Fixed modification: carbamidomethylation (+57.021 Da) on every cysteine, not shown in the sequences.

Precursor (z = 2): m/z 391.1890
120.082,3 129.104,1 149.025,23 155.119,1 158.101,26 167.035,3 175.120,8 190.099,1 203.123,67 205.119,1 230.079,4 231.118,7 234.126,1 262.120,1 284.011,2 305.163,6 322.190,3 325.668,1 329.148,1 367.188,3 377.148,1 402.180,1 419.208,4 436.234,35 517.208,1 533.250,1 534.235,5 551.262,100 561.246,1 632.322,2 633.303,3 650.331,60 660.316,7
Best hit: MVDNFR
Assignment confidence: 99%
Elemental formula: C33H52N10O10S
Calculated monoisotopic mass: 780.3589 Da
Bond coverage: 5 of 5
Taxon: Homo sapiens
Observed mass: 780.363 Da
Stretches of unproven order: none
Ion assignments: {"551.262": "y4", "203.123": "a2", "650.331": "y5", "436.234": "y3", "175.120": "y1", "231.118": "b2", "305.163": "y2-NH3", "534.235": "y4-NH3", "230.079": "int(DN)", "419.208": "y3-NH3", "322.190": "y2", "633.303": "y5-NH3", "120.082": "imm F", "632.322": "y5-H2O", "533.250": "y4-H2O", "262.120": "int(NF)", "329.148": "int(VDN)", "377.148": "int(DNF)", "325.668": "y5++", "234.126": "int(NF-CO)"}

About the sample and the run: Species of origin: Homo sapiens. The sample was digested using trypsin. Fragment ions were generated by HCD.